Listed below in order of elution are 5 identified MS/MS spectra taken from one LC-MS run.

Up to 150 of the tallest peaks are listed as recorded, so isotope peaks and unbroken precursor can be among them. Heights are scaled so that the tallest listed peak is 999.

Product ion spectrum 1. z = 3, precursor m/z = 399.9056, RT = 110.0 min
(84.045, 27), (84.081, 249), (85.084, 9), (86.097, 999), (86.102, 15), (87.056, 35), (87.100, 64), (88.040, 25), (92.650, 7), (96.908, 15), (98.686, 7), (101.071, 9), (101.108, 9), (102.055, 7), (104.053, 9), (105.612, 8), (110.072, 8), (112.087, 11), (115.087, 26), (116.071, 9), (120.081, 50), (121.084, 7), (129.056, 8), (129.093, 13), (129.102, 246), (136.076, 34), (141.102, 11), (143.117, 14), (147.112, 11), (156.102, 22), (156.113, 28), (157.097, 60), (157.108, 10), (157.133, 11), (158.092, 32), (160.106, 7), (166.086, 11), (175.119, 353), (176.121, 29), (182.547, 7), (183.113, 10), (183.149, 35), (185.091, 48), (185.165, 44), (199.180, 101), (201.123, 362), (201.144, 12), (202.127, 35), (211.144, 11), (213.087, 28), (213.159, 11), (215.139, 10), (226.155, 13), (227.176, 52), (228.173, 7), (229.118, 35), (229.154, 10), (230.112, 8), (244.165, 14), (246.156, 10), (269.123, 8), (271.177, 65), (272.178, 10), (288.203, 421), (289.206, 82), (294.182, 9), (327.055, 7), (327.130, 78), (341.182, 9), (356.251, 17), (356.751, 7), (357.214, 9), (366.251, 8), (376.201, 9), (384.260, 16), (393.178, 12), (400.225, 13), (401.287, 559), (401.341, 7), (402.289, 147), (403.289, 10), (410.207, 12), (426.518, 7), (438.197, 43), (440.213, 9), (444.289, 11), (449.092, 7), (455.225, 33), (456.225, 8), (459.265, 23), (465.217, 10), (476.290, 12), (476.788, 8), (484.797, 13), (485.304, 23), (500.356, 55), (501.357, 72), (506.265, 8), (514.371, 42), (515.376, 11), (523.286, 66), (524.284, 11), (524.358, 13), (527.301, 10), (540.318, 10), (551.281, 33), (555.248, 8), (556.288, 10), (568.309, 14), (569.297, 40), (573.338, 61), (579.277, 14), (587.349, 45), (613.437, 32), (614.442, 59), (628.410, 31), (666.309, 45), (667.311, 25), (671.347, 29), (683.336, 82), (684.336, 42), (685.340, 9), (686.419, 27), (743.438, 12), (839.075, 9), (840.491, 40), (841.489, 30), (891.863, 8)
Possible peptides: {"DIKPDNIILR selected as M+1": "confident, 99%"}
Cleavages seen: 8 of 9
Stretches of unproven order: D1-I2
Fragment annotation:
84.08  immonium K-NH3
85.08  immonium K-NH3 iso1
86.10  immonium L/I
87.06  immonium N
87.10  immonium L/I iso1
88.04  a1
101.11  immonium K
112.09  immonium R-NH3
157.11  y1-H2O
158.09  y1-NH3
175.12  y1
176.12  y1 iso1
185.09  internal-PD-CO
199.18  internal-II-CO
201.12  a2
201.14  y3++
202.13  a2 iso1
213.09  internal-PD
226.16  internal-KP
227.18  internal-II
229.12  b2
271.18  y2-NH3
272.18  y2-NH3 iso1
288.20  y2
289.21  y2 iso1
327.13  internal-PDN
341.18  internal-KPD
357.21  b3
384.26  y3-NH3
440.21  internal-PDNI
455.23  internal-KPDN
456.23  internal-KPDN iso1
484.80  y8++
485.30  y8++ iso1
514.37  y4
515.38  y4 iso1
551.28  b5-H2O
569.30  b5
628.41  y5
666.31  b6-NH3
667.31  b6-NH3 iso1
683.34  b6
684.34  b6 iso1
685.34  b6 iso2
743.44  y6
840.49  y7
841.49  y7 iso1

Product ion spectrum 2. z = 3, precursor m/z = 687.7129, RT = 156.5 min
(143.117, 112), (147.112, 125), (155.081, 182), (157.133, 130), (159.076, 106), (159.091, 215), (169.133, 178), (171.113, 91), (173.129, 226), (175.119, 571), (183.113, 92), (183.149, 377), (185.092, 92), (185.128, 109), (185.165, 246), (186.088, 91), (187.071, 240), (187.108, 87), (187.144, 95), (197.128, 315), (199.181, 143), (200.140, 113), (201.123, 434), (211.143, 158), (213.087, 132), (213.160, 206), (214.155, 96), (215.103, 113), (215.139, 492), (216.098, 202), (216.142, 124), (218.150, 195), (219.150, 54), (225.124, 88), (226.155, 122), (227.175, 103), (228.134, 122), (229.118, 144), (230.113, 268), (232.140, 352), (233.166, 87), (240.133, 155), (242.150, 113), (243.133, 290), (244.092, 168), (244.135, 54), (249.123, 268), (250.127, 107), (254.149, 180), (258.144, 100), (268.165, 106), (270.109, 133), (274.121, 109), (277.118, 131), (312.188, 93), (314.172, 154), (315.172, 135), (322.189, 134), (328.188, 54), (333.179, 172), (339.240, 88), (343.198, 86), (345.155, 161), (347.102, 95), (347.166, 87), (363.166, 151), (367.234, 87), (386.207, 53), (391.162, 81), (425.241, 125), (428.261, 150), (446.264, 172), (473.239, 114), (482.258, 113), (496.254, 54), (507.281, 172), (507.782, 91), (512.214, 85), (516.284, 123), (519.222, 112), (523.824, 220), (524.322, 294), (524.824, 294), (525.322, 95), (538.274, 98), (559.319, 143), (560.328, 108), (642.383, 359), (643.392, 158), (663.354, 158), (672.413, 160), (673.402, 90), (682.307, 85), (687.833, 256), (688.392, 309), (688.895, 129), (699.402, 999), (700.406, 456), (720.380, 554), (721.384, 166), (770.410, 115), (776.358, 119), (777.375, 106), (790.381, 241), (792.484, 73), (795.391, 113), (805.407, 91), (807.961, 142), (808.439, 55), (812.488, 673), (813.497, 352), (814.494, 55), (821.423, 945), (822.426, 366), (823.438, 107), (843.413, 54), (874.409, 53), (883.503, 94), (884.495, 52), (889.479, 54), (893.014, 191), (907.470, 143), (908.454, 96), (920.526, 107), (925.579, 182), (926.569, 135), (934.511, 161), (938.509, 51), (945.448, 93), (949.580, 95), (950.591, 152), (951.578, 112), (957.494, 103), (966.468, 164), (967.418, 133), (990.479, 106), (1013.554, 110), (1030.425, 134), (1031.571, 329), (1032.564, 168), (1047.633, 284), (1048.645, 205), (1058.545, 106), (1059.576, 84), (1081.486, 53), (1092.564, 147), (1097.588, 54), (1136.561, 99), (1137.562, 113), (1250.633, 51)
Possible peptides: {"EKTNTGYITQIIGPVIDAK": "confident, 99%"}
Cleavages seen: 11 of 18
Stretches of unproven order: E1-K2, T3-N4, T5-I8, T9-Q10, P14-V15
Fragment annotation:
147.11  y1
200.14  y2-H2O
201.12  y2-NH3
218.15  y2
240.13  b2-H2O
254.15  internal-GPV
258.14  b2
268.17  internal-IGP
328.19  internal-VID
333.18  y3
343.20  internal-ITQ
367.23  internal-IGPV
425.24  internal-PVID
446.26  y4
473.24  b4
642.38  y6
643.39  y6 iso1
699.40  y7
700.41  y7 iso1
776.36  b7-H2O
808.44  b15++
812.49  y8
813.50  y8 iso1
814.49  y8 iso2
907.47  b8
925.58  y9
990.48  b9-H2O
1136.56  b10
1137.56  b10 iso1

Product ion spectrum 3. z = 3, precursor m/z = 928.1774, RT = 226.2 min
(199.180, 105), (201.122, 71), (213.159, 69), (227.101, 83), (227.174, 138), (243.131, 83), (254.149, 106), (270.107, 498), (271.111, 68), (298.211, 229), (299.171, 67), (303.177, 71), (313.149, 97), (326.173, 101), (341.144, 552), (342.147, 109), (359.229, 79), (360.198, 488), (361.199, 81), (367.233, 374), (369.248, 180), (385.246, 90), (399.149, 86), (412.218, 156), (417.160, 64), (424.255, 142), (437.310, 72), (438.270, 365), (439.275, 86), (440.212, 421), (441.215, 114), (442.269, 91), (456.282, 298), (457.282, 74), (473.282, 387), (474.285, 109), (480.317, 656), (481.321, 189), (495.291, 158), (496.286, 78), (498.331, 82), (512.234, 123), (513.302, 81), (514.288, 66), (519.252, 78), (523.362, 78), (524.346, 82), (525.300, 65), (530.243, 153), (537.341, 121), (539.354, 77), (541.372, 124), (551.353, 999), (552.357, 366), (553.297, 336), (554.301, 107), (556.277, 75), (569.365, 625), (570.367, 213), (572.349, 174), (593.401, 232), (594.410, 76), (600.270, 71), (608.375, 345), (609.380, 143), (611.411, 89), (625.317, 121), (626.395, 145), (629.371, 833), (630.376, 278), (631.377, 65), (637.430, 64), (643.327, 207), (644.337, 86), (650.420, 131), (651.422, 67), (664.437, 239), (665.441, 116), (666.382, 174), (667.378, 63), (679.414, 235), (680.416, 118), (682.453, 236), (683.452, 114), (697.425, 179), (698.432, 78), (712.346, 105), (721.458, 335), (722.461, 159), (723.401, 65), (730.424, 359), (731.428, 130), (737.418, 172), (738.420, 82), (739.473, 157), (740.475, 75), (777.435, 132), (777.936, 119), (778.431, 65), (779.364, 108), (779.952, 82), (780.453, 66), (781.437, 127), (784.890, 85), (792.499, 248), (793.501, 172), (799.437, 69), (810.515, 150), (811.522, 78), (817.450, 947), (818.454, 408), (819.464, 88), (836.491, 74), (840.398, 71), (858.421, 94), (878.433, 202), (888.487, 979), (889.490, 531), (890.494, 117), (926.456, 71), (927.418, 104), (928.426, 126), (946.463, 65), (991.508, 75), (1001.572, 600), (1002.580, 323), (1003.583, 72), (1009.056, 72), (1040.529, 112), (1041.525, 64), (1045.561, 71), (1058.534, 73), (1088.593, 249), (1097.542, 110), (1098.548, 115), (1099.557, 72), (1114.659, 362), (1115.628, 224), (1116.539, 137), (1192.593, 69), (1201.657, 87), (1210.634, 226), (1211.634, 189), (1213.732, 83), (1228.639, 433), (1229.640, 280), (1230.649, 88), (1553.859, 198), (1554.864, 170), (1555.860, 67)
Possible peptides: {"ESAQ[Deamidated]LLSQSLGIPGDAVLLASTGVIGQR selected as M+1": "fairly confident, 90%"}
Cleavages seen: 17 of 27
Stretches of unproven order: E1-Q4, S7-Q8, S9-L10, G11-I12, P13-A16, Q27-R28
Fragment annotation:
270.11  b3-H2O
271.11  b3-H2O iso1
298.21  internal-LLA
299.17  internal-IGQ
303.18  y2
341.14  internal-PGDA
342.15  internal-PGDA iso1
360.20  y3
361.20  y3 iso1
385.25  internal-LLAS
399.15  b4-H2O
417.16  b4
440.21  internal-PGDAV
441.22  internal-PGDAV iso1
473.28  y4
474.29  y4 iso1
512.23  b5-H2O
530.24  b5
553.30  internal-PGDAVL
554.30  internal-PGDAVL iso1
572.35  y5
625.32  b6-H2O
629.37  y6
630.38  y6 iso1
631.38  y6 iso2
643.33  b6
712.35  b7-H2O
730.42  y7
731.43  y7 iso1
777.44  y16++
777.94  y16++ iso1
778.43  y16++ iso2
799.44  y8-H2O
817.45  y8
818.45  y8 iso1
819.46  y8 iso2
858.42  b8
888.49  y9
889.49  y9 iso1
890.49  y9 iso2
1001.57  y10
1002.58  y10 iso1
1003.58  y10 iso2
1040.53  b10-H2O
1041.53  b10-H2O iso1
1058.53  b10
1097.54  b11-H2O
1098.55  b11-H2O iso1
1099.56  b11-H2O iso2
1114.66  y11
1210.63  b12-H2O
1211.63  b12-H2O iso1
1213.73  y12
1228.64  b12
1229.64  b12 iso1
1230.65  b12 iso2
1553.86  y16
1554.86  y16 iso1
1555.86  y16 iso2

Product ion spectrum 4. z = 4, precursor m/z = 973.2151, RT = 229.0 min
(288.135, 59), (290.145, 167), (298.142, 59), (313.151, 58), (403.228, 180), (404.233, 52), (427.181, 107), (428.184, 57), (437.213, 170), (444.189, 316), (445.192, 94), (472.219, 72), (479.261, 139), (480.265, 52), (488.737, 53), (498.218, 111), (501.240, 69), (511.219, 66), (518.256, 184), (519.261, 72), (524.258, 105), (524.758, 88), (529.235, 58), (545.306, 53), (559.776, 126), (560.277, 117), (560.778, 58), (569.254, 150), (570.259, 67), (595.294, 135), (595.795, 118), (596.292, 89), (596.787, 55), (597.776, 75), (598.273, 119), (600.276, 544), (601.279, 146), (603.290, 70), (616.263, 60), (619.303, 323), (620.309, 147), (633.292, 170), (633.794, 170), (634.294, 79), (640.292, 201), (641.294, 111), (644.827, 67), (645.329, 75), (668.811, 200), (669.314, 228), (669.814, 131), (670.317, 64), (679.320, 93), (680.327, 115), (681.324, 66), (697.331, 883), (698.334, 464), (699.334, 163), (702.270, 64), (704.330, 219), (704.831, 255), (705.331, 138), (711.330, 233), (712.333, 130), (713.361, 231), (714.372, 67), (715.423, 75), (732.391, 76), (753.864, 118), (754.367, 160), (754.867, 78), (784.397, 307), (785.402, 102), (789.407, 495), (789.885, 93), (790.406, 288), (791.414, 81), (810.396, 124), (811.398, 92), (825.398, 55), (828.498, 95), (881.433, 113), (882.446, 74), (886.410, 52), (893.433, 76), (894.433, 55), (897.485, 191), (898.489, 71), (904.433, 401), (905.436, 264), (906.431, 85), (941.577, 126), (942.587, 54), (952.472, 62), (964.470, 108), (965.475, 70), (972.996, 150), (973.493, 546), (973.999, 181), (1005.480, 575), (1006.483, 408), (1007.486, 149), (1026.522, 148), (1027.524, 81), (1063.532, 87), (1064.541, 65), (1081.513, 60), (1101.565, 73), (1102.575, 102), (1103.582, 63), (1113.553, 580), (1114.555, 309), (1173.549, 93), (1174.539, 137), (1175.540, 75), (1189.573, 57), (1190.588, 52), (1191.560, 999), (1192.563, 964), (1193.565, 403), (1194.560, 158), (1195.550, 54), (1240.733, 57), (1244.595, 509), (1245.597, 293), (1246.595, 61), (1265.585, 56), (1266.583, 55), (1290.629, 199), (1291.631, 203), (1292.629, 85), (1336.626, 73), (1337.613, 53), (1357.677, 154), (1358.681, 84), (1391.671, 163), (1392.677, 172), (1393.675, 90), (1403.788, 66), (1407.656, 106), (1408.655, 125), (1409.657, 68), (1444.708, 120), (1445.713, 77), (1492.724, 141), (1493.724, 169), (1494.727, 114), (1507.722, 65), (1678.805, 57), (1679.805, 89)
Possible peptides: {"MSPQPGVPAEEAAAAVAAESSTGTWTTVWTDGLTDLDR selected as M+1": "confident, 99%"}
Cleavages seen: 18 of 37
Stretches of unproven order: M1-Q4, P5-V7, P8-A13, V16-T24, D37-R38
Fragment annotation:
288.14  a3
290.15  y2
313.15  internal-SPQ
403.23  y3
404.23  y3 iso1
427.18  internal-PAEE
428.18  internal-PAEE iso1
444.19  b4
445.19  internal-TDLD
479.26  internal-PQPGV
480.27  internal-PQPGV iso1
498.22  internal-PAEEA
518.26  y4
519.26  y4 iso1
569.25  internal-PAEEAA
570.26  internal-PAEEAA iso1
619.30  y5
620.31  y5 iso1
679.32  b7-H2O
680.33  b7-H2O iso1
681.32  b7-H2O iso2
697.33  b7
698.33  b7 iso1
699.33  b7 iso2
732.39  y6
789.41  y7
790.41  y7 iso1
791.41  y7 iso2
881.43  y15-H2O++
904.43  y8
905.44  y8 iso1
906.43  y8 iso2
1005.48  y9
1006.48  y9 iso1
1007.49  y9 iso2
1173.55  y10-H2O
1174.54  y10-NH3
1175.54  y10-NH3 iso1
1191.56  y10
1192.56  y10 iso1
1193.57  y10 iso2
1194.56  y10 iso3
1265.59  b13
1266.58  b13 iso1
1290.63  y11
1291.63  y11 iso1
1292.63  y11 iso2
1336.63  b14
1391.67  y12
1392.68  y12 iso1
1393.68  y12 iso2
1407.66  b15
1408.66  b15 iso1
1409.66  b15 iso2
1492.72  y13
1493.72  y13 iso1
1494.73  y13 iso2
1678.81  y14
1679.81  y14 iso1

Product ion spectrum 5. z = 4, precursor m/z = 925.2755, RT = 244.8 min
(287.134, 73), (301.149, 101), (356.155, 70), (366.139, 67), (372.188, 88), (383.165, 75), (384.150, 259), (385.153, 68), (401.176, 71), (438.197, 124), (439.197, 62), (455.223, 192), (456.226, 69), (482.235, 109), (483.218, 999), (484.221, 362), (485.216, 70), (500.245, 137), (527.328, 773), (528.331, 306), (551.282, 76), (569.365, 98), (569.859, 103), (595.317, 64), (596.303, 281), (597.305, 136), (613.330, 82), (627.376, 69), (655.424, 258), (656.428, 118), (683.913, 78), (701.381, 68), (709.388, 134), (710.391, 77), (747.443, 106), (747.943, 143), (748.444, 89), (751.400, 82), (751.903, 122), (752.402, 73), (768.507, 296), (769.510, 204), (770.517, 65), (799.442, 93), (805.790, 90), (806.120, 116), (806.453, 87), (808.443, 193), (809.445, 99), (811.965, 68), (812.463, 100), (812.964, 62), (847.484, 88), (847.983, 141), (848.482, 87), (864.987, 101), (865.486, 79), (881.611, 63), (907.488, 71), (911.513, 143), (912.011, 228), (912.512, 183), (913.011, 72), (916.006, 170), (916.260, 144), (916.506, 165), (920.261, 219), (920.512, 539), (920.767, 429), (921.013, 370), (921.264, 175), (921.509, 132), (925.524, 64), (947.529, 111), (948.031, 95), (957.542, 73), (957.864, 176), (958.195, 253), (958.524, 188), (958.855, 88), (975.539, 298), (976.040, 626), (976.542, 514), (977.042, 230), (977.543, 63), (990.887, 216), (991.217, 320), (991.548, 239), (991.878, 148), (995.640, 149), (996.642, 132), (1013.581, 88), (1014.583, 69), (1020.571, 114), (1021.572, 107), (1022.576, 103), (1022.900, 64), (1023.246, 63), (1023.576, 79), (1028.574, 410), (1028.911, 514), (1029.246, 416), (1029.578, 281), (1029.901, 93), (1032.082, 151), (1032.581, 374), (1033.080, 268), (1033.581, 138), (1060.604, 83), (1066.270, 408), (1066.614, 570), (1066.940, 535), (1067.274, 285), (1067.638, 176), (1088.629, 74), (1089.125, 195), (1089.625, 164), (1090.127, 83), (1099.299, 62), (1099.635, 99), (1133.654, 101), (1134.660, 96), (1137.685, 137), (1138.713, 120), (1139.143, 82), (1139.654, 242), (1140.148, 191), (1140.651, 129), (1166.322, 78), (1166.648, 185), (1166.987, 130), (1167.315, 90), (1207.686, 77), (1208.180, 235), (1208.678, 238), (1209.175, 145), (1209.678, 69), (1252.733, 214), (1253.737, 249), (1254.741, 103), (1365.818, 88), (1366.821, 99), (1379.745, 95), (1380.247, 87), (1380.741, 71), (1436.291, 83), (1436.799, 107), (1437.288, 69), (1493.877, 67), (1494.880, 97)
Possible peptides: {"QASNVILVIDEVHTLIGAGAAEGAIDAANILKPALAR selected as M+3": "confident, 99%"}
Cleavages seen: 20 of 36
Stretches of unproven order: Q1-S3, L7-V12, G17-A18, G19-A20, G23-A24, N29-I30, P33-R37
Fragment annotation:
287.13  b3
301.15  internal-SNV
372.19  internal-ASNV
383.17  b4-H2O
384.15  b4-NH3
385.15  b4-NH3 iso1
401.18  b4
482.24  b5-H2O
483.22  b5-NH3
484.22  b5-NH3 iso1
500.25  b5
527.33  y5
528.33  y5 iso1
569.37  y11++
595.32  b6-H2O
596.30  b6-NH3
597.31  b6-NH3 iso1
613.33  b6
655.42  y6
656.43  y6 iso1
701.38  b13-NH3++
709.39  b7-NH3
710.39  b7-NH3 iso1
747.44  y15++
747.94  y15++ iso1
748.44  y15++ iso2
751.40  b14-H2O++
751.90  b14-NH3++
752.40  b14-NH3++ iso1
768.51  y7
769.51  y7 iso1
770.52  y7 iso2
808.44  b8-NH3
809.45  b8-NH3 iso1
811.97  y16++
812.46  y16++ iso1
812.96  y16++ iso2
847.48  y17++
847.98  y17++ iso1
848.48  y17++ iso2
864.99  b16-NH3++
865.49  b16-NH3++ iso1
911.51  y19++
912.01  y19++ iso1
912.51  y19++ iso2
913.01  y19++ iso3
920.26  prec-NH3++++
920.51  prec-NH3++++ iso1
920.77  prec-NH3++++ iso2
921.01  prec-NH3++++ iso3
975.54  y21++
976.04  y21++ iso1
976.54  y21++ iso2
977.04  y21++ iso3
995.64  y9
996.64  y9 iso1
1032.08  y22++
1032.58  y22++ iso1
1033.08  y22++ iso2
1033.58  y22++ iso3
1088.63  y23++
1089.13  y23++ iso1
1089.63  y23++ iso2
1090.13  y23++ iso3
1139.14  y24++
1139.65  y24++ iso1
1140.15  y24++ iso2
1140.65  y24++ iso3
1207.69  y25++
1208.18  y25++ iso1
1208.68  y25++ iso2
1209.18  y25++ iso3
1252.73  y12
1253.74  y12 iso1
1254.74  y12 iso2
1365.82  y13
1366.82  y13 iso1
1493.88  y15
1494.88  y15 iso1

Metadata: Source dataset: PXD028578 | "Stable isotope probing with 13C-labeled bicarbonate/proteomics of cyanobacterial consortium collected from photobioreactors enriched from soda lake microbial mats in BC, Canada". Stable isotope probing with 13C-bicarbonate combined with metaproteomics was used to follow carbon transfer from the cyanobacterium Candidatus Phormidium alkaliphilum to heterotrophic members of an alkaliphilic soda-lake consortium. Cultures from a stirred photobioreactor received 2% 13C bicarbonate under a 16:8 h light:dark cycle. Samples were taken initially and at the end of each day and night over two days. Experimental condition: organism: cyanobacterial consortium (Candidatus Phormidium alkaliphilum with heterotrophic bacteria); material: cell pellet; treatment: 13C-bicarbonate (2% 13C); setting: stirred photobioreactor, 16:8 h light:dark. Proteins were digested with trypsin. Measured on Q Exactive (HCD).